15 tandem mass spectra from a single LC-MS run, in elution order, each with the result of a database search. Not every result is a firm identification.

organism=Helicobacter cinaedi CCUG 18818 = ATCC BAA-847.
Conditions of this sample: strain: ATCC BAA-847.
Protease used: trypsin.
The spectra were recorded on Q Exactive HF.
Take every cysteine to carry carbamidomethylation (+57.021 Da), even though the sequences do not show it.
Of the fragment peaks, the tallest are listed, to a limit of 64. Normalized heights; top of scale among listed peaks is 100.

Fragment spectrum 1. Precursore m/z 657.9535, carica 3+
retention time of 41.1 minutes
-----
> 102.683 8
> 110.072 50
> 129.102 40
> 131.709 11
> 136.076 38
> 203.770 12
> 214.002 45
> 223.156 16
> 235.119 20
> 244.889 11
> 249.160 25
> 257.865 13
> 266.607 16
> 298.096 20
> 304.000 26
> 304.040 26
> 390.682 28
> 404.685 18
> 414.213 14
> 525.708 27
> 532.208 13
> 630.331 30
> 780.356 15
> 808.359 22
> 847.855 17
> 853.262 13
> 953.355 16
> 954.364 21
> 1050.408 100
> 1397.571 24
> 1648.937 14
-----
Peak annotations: 953.355 [y7], 1050.408 [y8 +P], 525.708 [y8^2], 847.855 [y13^2], 414.213 [b3 +IYH], 808.359 [b6 +CPH], 404.685 [b6^2], 249.160 [a2], 780.356 [a6], 235.119 [internal PH], 298.096 [internal HC], 532.208 [internal HCPH], 110.072 [Imm-H], 136.076 [Imm-Y], 954.364 [y7 13C]
Putative peptide: IYHCPHLPSQNCECR as its M+1 isotope (very likely, 90%)
Elemental formula: C81H123N27O25S3 | Precursor neutral mass: 1970.839 Da (M+1 peak)

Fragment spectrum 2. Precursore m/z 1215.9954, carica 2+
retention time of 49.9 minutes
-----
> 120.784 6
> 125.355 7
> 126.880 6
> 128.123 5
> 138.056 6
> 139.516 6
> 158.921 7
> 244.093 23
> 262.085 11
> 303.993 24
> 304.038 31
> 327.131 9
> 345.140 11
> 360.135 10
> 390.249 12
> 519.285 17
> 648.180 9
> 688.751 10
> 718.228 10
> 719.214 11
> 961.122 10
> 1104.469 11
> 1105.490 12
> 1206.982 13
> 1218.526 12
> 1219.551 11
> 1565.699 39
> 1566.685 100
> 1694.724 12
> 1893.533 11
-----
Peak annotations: 390.249 [y3 +SRK], 519.285 [y4 +E], 1218.526 [y10], 1565.699 [y13 +PSY], 244.093 [b2 +DQ], 345.140 [b3 +T], 327.131 [b3-H2O], 648.180 [b5-NH3], 718.228 [b6-H2O], 719.214 [b6-NH3], 360.135 [internal CAQ]
Putative peptide: DQTCCAQPSYNSGYYDESRK as its M+2 isotope (very likely, 90%)
Elemental formula: C99H145N29O39S2 | Precursor neutral mass: 2429.976 Da (M+2 peak)

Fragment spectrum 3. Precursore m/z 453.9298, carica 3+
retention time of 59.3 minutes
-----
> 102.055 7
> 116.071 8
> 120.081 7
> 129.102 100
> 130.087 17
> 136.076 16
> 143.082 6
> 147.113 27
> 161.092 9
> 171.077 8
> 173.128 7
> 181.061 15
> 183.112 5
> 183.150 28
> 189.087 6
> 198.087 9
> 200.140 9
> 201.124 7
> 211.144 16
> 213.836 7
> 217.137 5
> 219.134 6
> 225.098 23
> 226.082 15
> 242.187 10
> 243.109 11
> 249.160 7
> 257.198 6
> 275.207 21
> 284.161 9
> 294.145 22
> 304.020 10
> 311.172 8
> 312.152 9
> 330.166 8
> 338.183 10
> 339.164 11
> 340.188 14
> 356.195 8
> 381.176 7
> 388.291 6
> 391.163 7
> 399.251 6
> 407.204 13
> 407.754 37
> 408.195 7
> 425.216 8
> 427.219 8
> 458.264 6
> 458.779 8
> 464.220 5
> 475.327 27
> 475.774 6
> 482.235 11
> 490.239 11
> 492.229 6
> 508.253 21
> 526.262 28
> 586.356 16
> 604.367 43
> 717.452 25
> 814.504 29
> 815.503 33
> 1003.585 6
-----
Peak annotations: 147.113 [y1 +K], 275.207 [y2 +K], 388.291 [y3 +L], 475.327 [y4 +S], 604.367 [y5 +E], 717.452 [y6 +L], 814.504 [y7 +P], 407.754 [y7^2], 243.109 [b2 +QN], 356.195 [b3 +L], 129.102 [y1-H2O], 130.087 [y1-NH3], 257.198 [y2-H2O], 586.356 [y5-H2O], 225.098 [b2-H2O], 226.082 [b2-NH3], 338.183 [b3-H2O], 339.164 [b3-NH3], 425.216 [b4-H2O], 526.262 [b5-H2O], 161.092 [internal ST-CO], 171.077 [internal ST-H2O], 173.128 [internal LS-CO], 183.112 [internal LS-H2O], 183.150 [internal PL-CO], 189.087 [internal ST], 201.124 [internal LS], 211.144 [internal PL], 242.187 [internal LK], 330.166 [internal LES], 340.188 [internal PLE], 427.219 [internal PLES], 458.264 [internal ESLK], 102.055 [Imm-E], 815.503 [y7 13C]
Putative peptide: QNLSTPLESLKK as its M+2 isotope (near certain, 99%)
Elemental formula: C59H104N16O20 | Precursor neutral mass: 1358.768 Da (M+2 peak)

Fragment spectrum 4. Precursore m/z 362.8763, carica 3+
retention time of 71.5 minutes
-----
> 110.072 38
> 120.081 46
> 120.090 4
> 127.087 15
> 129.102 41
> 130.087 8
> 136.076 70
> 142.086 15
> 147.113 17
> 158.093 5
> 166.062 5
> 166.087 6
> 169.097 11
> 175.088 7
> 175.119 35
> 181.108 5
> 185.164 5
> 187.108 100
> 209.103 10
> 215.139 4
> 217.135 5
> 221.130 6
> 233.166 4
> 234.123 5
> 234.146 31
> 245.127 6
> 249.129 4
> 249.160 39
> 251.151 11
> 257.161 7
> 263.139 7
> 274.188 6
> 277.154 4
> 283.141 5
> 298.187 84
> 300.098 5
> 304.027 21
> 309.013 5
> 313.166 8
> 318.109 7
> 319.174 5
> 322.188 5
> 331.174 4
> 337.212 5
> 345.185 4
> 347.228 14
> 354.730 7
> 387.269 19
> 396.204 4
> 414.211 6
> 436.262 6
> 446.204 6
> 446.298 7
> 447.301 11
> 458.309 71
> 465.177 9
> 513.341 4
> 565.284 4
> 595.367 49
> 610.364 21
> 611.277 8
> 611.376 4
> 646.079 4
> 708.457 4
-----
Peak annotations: 175.119 [y1 +R], 274.188 [y2 +V], 387.269 [y3 +L], 458.309 [y4 +A], 595.367 [y5 +H], 298.187 [y5^2], 708.457 [y6 +L], 354.730 [y6^2], 436.262 [y7^2 +Y], 158.093 [y1-NH3], 257.161 [y2-NH3], 187.108 [a2], 181.108 [internal HA-CO], 209.103 [internal HA], 249.160 [internal YL-CO], 251.151 [internal LH], 263.139 [internal VY], 277.154 [internal YL], 322.188 [internal LHA], 414.211 [internal YLH], 110.072 [Imm-H], 136.076 [Imm-Y]
Putative peptide: DVYLHALVR as its M+1 isotope (near certain, 99%)
Elemental formula: C50H80N14O13 | Precursor neutral mass: 1085.607 Da (M+1 peak)

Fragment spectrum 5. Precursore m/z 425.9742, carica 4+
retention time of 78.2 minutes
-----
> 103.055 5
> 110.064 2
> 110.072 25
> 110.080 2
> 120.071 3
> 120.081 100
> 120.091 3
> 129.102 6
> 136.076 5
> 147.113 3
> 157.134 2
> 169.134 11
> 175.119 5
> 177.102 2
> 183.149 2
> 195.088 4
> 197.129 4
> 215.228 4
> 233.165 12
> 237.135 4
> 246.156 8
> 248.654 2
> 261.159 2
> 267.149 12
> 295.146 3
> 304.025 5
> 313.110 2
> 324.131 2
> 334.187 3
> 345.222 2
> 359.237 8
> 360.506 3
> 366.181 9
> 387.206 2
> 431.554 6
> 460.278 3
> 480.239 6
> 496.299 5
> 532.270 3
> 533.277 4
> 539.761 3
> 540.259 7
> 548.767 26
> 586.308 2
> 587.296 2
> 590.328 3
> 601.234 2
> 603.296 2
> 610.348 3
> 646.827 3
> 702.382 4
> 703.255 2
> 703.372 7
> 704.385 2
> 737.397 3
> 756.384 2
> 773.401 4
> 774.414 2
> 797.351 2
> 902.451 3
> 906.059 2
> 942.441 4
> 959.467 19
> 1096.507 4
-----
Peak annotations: 175.119 [y1 +R], 246.156 [y2 +A], 359.237 [y3 +I], 496.299 [y4 +H], 248.654 [y4^2], 610.348 [y5 +N], 773.401 [y6 +Y], 387.206 [y6^2], 902.451 [y7 +E], 959.467 [y8 +G], 480.239 [y8^2], 548.767 [y9^2 +H], 366.181 [y9^3], 646.827 [y11^2 +PV], 431.554 [y11^3], 703.372 [y12^2 +L], 295.146 [b2 +FF], 756.384 [y6-NH3], 942.441 [y8-NH3], 539.761 [y9-H2O^2], 540.259 [y9-NH3^2], 267.149 [a2], 169.134 [internal PV-CO], 195.088 [internal HG], 197.129 [internal PV], 233.165 [internal FL-CO], 237.135 [internal VH], 261.159 [internal FL], 324.131 [internal HGE], 334.187 [internal PVH], 110.072 [Imm-H], 120.081 [Imm-F], 136.076 [Imm-Y]
Putative peptide: FFLPVHGEYNHIAR as its M+1 isotope (near certain, 99%)
Elemental formula: C81H114N22O19 | Precursor neutral mass: 1699.868 Da (M+1 peak)

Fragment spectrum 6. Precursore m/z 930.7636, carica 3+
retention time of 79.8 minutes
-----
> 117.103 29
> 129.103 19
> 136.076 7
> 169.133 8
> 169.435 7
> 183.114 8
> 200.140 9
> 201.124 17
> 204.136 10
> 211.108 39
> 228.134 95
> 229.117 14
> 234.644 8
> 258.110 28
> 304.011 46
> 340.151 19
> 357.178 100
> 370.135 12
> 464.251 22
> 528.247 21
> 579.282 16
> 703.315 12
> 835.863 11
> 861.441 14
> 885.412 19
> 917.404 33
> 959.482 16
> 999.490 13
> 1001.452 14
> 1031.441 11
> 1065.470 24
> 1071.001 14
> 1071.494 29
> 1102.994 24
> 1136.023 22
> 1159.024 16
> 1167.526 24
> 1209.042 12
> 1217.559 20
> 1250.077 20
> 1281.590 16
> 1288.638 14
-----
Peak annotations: 528.247 [y4], 1065.470 [y9], 835.863 [y15^2], 917.404 [y16^2 +Y], 1102.994 [y21^2], 1167.526 [y22^2 +E], 1281.590 [y24^2 +EV], 228.134 [b2 +VQ], 357.178 [b3 +E], 129.103 [y1-H2O], 464.251 [y4-CH4SO], 885.412 [y16-CH4SO^2], 1071.001 [y21-CH4SO^2], 1159.024 [y22-NH3^2], 211.108 [b2-NH3], 340.151 [b3-NH3], 200.140 [a2], 201.124 [internal EV-CO], 229.117 [internal EV], 258.110 [internal QE], 136.076 [Imm-Y], 1071.494 [y21-CH4SO^2 13C]
Putative peptide: VQEVEGSGGIYGFDASKGEHVDSM[+15.9949]FK as its M+1 isotope (very likely, 90%)
Elemental formula: C121H181N31O43S | Precursor neutral mass: 2789.269 Da (M+1 peak)

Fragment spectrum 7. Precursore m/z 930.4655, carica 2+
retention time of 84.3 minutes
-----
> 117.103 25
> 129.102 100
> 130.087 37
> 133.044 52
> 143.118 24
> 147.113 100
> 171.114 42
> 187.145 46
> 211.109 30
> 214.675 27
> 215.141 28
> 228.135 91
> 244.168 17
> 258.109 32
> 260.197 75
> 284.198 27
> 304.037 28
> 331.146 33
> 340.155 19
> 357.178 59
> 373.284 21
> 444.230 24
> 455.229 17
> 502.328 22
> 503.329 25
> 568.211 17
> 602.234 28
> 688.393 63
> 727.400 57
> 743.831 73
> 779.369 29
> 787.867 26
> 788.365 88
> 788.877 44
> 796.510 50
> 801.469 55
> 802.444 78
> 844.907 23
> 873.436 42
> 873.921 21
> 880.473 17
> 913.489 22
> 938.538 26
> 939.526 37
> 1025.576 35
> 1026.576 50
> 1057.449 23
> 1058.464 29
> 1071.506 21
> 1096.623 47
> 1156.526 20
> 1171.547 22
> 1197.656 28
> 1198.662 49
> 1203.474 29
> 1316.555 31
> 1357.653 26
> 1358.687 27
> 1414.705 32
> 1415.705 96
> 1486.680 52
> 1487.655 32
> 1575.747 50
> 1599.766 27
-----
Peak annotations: 147.113 [y1 +K], 260.197 [y2 +I], 373.284 [y3 +I], 502.328 [y4 +E], 688.393 [y6 +GE], 801.469 [y7 +L], 938.538 [y8 +H], 1025.576 [y9 +S], 1096.623 [y10 +A], 1197.656 [y11 +T], 1414.705 [y13 +GC], 787.867 [y14^2 +C], 171.114 [b2 +IG], 284.198 [b3 +I], 444.230 [b4 +C], 1057.449 [b10], 129.102 [y1-H2O], 130.087 [y1-NH3], 779.369 [y14-NH3^2], 143.118 [a2], 331.146 [internal GIC], 133.044 [Imm-C(cam)], 503.329 [y4 13C], 788.365 [y14^2 13C], 1026.576 [y9 13C], 1198.662 [y11 13C], 1415.705 [y13 13C]
Putative peptide: IGICGCTASHLGEEIIK as its M+2 isotope (near certain, 99%)
Elemental formula: C78H132N22O26S2 | Precursor neutral mass: 1858.916 Da (M+2 peak)

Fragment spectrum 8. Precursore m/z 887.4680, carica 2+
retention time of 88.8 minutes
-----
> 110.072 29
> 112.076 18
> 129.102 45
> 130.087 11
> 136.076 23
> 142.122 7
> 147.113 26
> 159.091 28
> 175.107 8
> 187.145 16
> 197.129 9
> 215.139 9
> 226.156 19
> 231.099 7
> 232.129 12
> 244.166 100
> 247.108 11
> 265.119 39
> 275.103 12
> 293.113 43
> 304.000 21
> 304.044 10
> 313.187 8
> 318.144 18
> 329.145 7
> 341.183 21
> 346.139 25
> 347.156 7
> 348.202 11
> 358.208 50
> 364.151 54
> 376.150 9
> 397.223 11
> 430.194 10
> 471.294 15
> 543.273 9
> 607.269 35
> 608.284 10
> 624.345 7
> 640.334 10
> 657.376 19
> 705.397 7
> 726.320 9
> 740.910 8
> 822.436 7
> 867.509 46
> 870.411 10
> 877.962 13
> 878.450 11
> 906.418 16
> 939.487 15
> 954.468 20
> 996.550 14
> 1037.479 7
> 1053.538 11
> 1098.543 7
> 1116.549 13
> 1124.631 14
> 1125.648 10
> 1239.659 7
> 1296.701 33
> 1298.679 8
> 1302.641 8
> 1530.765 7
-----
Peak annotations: 147.113 [y1 +K], 244.166 [y2 +P], 358.208 [y3 +N], 471.294 [y4 +I], 657.376 [y5 +W], 867.509 [y7 +PI], 996.550 [y8 +E], 1124.631 [y9 +K], 1239.659 [y10 +D], 1296.701 [y11 +G], 705.397 [y12^2 +I], 740.910 [y13^2 +A], 822.436 [y14^2 +Y], 293.113 [b2 +EY], 364.151 [b3 +A], 906.418 [b8], 1116.549 [b10 +PI], 1302.641 [b11 +W], 129.102 [y1-H2O], 130.087 [y1-NH3], 226.156 [y2-H2O], 341.183 [y3-NH3], 640.334 [y5-NH3], 275.103 [b2-H2O], 346.139 [b3-H2O], 1098.543 [b10-H2O], 265.119 [a2], 877.962 [parent-H2O^2], 878.450 [parent-NH3^2], 397.223 [internal PIW], 430.194 [internal GDKE], 136.076 [Imm-Y], 159.091 [Imm-W]
Putative peptide: EYAIGDKEPIWINPK as its M+1 isotope (near certain, 99%)
Elemental formula: C83H125N19O24 | Precursor neutral mass: 1772.921 Da (M+1 peak)

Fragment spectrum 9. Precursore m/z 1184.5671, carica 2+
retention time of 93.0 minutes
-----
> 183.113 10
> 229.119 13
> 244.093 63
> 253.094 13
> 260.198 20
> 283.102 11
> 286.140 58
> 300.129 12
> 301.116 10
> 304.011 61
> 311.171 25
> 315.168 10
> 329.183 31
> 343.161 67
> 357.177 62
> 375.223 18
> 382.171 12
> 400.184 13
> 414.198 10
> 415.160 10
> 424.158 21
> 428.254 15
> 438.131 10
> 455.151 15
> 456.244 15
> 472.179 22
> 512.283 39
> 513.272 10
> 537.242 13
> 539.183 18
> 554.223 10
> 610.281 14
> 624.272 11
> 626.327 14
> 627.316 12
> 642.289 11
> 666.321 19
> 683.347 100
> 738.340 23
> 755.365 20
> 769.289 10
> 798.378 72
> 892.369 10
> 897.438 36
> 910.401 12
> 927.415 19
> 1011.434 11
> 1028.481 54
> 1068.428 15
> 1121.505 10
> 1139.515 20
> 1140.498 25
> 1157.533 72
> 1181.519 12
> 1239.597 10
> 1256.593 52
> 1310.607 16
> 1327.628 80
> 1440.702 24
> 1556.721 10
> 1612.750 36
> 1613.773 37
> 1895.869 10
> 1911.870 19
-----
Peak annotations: 260.198 [y2 +LK], 375.223 [y3 +D], 512.283 [y4 +H], 626.327 [y5 +N], 683.347 [y6 +G], 798.378 [y7 +N[+0.9840]], 897.438 [y8 +V], 1028.481 [y9 +M], 1157.533 [y10 +E], 1256.593 [y11 +V], 1327.628 [y12 +A], 1440.702 [y13 +I], 1612.750 [y15 +GD], 1911.870 [y18 +GNQ], 229.119 [b2 +ID], 286.140 [b3 +G], 357.177 [b4 +A], 456.244 [b5 +V], 513.272 [b6 +G], 627.316 [b7 +N], 755.365 [b8 +Q], 927.415 [b10 +GD], 666.321 [y6-NH3], 1139.515 [y10-H2O], 1140.498 [y10-NH3], 1310.607 [y12-NH3], 610.281 [b7-NH3], 738.340 [b8-NH3], 910.401 [b10-NH3], 329.183 [a4], 244.093 [internal DGA], 253.094 [internal HD], 300.129 [internal GNQ], 301.116 [internal QGD], 343.161 [internal DGAV], 414.198 [internal QGDI], 415.160 [internal NQGD], 424.158 [internal N[+0.9840]GNH]
Putative peptide: IDGAVGNQGDIAVEMVN[+0.9840]GNHDLK as its M+1 isotope (very likely, 90%)
Elemental formula: C98H159N29O37S | Precursor neutral mass: 2367.120 Da (M+1 peak)

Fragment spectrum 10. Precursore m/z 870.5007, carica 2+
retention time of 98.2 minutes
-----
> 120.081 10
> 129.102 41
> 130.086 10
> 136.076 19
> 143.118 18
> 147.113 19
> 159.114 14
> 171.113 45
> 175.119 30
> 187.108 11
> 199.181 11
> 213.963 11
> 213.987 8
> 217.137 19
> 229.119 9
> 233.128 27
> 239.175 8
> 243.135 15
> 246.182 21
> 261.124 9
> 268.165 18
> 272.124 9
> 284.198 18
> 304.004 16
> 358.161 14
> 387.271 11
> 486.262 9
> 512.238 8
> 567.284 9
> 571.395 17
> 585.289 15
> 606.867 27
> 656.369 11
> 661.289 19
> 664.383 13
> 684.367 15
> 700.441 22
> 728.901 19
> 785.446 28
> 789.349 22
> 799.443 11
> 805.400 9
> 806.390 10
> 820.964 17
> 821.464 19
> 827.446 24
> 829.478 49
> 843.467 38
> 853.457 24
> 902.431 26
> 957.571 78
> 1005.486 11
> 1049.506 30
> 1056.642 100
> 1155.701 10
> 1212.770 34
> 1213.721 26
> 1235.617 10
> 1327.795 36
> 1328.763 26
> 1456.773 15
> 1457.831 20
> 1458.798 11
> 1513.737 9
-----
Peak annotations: 175.119 [y1 +R], 387.271 [y3 +LV], 571.395 [y5 +AL], 700.441 [y6 +E], 829.478 [y7 +E], 957.571 [y8 +K], 1056.642 [y9 +V], 1155.701 [y10 +V], 606.867 [y11^2 +G], 664.383 [y12^2 +N[+0.9840]], 728.901 [y13^2 +E], 785.446 [y14^2 +L], 820.964 [y15^2 +A], 171.113 [b2 +VA], 284.198 [b3 +L], 585.289 [b6 +EN[+0.9840]G], 567.284 [b6-H2O], 143.118 [a2], 243.135 [internal LE], 272.124 [internal N[+0.9840]GV], 358.161 [internal LEN[+0.9840]], 821.464 [y15^2 13C]
Putative peptide: VALEN[+0.9840]GVVKEEALLVR (likely, 75%) or none of these (long shot, 25%)
Precursor neutral mass: 1738.987 Da

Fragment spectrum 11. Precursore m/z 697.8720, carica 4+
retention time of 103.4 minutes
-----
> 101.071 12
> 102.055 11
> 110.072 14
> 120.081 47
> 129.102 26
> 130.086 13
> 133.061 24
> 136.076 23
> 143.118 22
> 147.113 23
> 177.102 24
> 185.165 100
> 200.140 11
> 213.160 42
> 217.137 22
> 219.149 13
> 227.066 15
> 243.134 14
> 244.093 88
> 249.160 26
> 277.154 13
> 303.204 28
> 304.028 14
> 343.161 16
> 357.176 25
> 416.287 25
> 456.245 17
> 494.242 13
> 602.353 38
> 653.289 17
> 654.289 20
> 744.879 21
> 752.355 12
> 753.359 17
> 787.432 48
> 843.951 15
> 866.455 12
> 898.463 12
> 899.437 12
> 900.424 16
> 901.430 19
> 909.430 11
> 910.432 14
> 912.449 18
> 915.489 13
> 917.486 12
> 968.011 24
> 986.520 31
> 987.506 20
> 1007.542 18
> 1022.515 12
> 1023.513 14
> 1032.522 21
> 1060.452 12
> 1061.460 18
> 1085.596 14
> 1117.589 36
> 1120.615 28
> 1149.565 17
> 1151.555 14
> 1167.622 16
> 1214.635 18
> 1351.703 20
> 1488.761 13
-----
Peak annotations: 147.113 [y1 +K], 303.204 [y3 +GV], 416.287 [y4 +I], 602.353 [y6 +GE], 787.432 [y8 +GQ], 915.489 [y9 +Q], 986.520 [y10 +A], 1085.596 [y11 +V], 1214.635 [y12 +E], 1351.703 [y13 +H], 1488.761 [y14 +H], 744.879 [y14^2], 843.951 [y16^2 +VV], 917.486 [y17^2 +F], 968.011 [y18^2 +T], 1032.522 [y19^2 +E], 1117.589 [y21^2 +GL], 213.160 [b2 +VL], 456.245 [b4 +N[+0.9840]Q], 129.102 [y1-H2O], 130.086 [y1-NH3], 898.463 [y9-NH3], 1023.513 [y19-H2O^2], 185.165 [a2], 243.134 [internal LE], 244.093 [internal N[+0.9840]Q], 343.161 [internal N[+0.9840]QV], 357.176 [internal LN[+0.9840]Q], 101.071 [Imm-Q], 102.055 [Imm-E], 110.072 [Imm-H], 120.081 [Imm-F]
Putative peptide: VLN[+0.9840]QVGLETFVVHHEVAQGQGEIGVK (likely, 70%) or VLNQ[+0.9840]VGLETFVVHHEVAQGQGEIGVK (long shot, 20%)
Precursor neutral mass: 2787.459 Da

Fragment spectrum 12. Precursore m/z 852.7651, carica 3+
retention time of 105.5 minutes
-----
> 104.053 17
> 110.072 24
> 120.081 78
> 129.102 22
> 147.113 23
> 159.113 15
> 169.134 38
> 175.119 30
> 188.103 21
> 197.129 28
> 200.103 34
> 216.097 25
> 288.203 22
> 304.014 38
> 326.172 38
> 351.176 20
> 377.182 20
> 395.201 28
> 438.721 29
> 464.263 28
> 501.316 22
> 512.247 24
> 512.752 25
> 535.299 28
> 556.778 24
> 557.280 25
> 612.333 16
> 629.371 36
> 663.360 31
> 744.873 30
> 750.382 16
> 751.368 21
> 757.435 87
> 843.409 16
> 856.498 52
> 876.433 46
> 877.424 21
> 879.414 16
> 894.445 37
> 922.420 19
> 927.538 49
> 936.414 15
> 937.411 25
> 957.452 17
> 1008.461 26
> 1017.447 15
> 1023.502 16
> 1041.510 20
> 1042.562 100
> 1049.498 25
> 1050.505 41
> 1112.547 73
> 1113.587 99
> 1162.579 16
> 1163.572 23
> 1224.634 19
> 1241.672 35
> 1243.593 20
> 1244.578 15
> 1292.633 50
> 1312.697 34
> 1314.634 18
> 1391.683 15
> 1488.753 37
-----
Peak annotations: 175.119 [y1 +R], 288.203 [y2 +L], 501.316 [y4 +NV], 629.371 [y5 +Q], 757.435 [y6 +Q], 856.498 [y7 +V], 927.538 [y8 +A], 1042.562 [y9 +N[+0.9840]], 1113.587 [y10 +A], 1241.672 [y11 +Q], 1312.697 [y12 +A], 351.176 [b3 +HNV], 464.263 [b4 +L], 535.299 [b5 +A], 663.360 [b6 +Q], 750.382 [b7 +S], 894.445 [b9 +GS], 1041.510 [b10 +F], 1112.547 [b11 +A], 556.778 [b11^2], 1243.593 [b12 +M], 1314.634 [b13 +A], 1224.634 [y11-NH3], 395.201 [b8-H2O^2], 876.433 [b9-H2O], 877.424 [b9-NH3], 438.721 [b9-H2O^2], 1023.502 [b10-H2O], 512.247 [b10-H2O^2], 512.752 [b10-NH3^2], 188.103 [internal QS-CO], 200.103 [internal AQ], 216.097 [internal QS], 104.053 [Imm-M], 110.072 [Imm-H], 120.081 [Imm-F], 557.280 [b11^2 13C]
Putative peptide: HNVLAQSGSFAMAQAN[+0.9840]AVQQNVLR as its M+1 isotope (very likely, 90%)
Elemental formula: C108H175N35O35S | Precursor neutral mass: 2555.273 Da (M+1 peak)

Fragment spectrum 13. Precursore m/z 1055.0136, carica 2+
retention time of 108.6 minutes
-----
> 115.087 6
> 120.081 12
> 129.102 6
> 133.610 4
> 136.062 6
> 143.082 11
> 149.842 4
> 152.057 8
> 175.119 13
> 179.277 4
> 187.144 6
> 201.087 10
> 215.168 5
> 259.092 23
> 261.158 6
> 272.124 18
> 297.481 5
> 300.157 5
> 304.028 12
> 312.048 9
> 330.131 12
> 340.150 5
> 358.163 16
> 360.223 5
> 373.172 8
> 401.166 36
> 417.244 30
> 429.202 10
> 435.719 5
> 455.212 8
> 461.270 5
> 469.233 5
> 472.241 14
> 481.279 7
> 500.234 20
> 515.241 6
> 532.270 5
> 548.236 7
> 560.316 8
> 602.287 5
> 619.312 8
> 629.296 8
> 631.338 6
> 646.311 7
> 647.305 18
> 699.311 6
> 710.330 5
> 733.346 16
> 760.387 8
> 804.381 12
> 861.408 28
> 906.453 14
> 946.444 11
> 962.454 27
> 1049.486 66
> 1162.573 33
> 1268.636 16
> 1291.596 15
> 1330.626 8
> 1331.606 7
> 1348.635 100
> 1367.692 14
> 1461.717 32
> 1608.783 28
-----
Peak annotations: 175.119 [y1 +R], 417.244 [y3 +LE], 532.270 [y4 +D], 646.311 [y5 +N], 733.346 [y6 +S], 804.381 [y7 +A], 861.408 [y8 +G], 962.454 [y9 +T], 1049.486 [y10 +S], 1162.573 [y11 +I], 1348.635 [y13 +GE], 1461.717 [y14 +L], 1608.783 [y15 +F], 143.082 [b2 +AA], 272.124 [b3 +E], 401.166 [b4 +E], 500.234 [b5 +V], 647.305 [b6 +F], 760.387 [b7 +L], 946.444 [b9 +GE], 515.241 [y4-NH3], 1330.626 [y13-H2O], 1331.606 [y13-NH3], 629.296 [b6-H2O], 115.087 [a2], 373.172 [a4], 472.241 [a5], 619.312 [a6], 201.087 [internal AE], 259.092 [internal EE], 261.158 [internal FL], 300.157 [internal LGE], 330.131 [internal AEE], 340.150 [internal EEV-H2O], 358.163 [internal EEV], 120.081 [Imm-F]
Putative peptide: AAEEVFLGEISTGASNDLER as its M+1 isotope (near certain, 99%)
Elemental formula: C89H142N24O35 | Precursor neutral mass: 2108.013 Da (M+1 peak)

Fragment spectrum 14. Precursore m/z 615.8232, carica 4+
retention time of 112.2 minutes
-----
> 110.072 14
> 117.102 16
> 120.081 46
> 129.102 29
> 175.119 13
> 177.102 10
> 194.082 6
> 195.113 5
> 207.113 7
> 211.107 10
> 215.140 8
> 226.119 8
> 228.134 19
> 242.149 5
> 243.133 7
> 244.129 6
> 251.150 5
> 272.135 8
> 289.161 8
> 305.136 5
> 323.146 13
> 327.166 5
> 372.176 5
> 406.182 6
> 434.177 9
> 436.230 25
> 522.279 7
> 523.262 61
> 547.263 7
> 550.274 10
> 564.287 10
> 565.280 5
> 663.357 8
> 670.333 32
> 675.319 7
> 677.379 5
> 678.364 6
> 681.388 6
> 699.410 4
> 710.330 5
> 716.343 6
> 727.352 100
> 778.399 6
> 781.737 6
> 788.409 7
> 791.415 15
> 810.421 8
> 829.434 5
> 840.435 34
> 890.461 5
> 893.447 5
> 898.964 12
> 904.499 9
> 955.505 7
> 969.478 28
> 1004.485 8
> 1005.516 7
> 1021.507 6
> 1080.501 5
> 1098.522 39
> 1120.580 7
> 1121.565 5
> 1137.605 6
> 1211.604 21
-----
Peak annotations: 175.119 [y1 +R], 289.161 [y2 +N], 436.230 [y3 +F], 523.262 [y4 +S], 670.333 [y5 +F], 727.352 [y6 +G], 840.435 [y7 +I], 969.478 [y8 +E], 1098.522 [y9 +E], 1211.604 [y10 +L], 898.964 [y16^2], 955.505 [y17^2 +L], 228.134 [b2 +VQ], 550.274 [b5 +NAH], 663.357 [b6 +L], 791.415 [b8 +GA], 904.499 [b9 +I], 1120.580 [b11 +TD], 810.421 [b15^2], 272.135 [y2-NH3], 710.330 [y6-NH3], 1080.501 [y9-H2O], 211.107 [b2-NH3], 522.279 [a5], 215.140 [internal IT], 242.149 [internal LGA], 243.133 [internal LE], 244.129 [internal DK], 251.150 [internal HL], 323.146 [internal NAH], 372.176 [internal LEE], 110.072 [Imm-H], 120.081 [Imm-F]
Putative peptide: VQNAHLGAITDKLEEIGFSFNR as its M+1 isotope (near certain, 99%)
Elemental formula: C109H171N31O34 | Precursor neutral mass: 2459.264 Da (M+1 peak)

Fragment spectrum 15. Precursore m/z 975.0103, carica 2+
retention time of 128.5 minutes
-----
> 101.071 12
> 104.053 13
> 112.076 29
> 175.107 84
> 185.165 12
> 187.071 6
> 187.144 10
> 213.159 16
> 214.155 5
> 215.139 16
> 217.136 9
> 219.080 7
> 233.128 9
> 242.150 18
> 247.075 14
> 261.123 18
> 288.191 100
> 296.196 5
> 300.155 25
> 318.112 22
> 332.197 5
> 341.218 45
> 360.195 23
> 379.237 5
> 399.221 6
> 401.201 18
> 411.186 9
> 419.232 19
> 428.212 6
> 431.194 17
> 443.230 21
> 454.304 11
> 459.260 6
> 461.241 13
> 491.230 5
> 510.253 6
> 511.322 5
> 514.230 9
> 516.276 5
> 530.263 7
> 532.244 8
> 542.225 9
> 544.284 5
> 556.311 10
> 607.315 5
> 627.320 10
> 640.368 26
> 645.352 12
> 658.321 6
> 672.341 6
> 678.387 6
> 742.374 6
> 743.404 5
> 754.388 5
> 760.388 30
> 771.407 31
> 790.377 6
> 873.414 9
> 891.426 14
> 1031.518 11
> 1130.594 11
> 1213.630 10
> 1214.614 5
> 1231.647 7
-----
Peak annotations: none
Putative peptide: unassigned
Precursor neutral mass: 1948.006 Da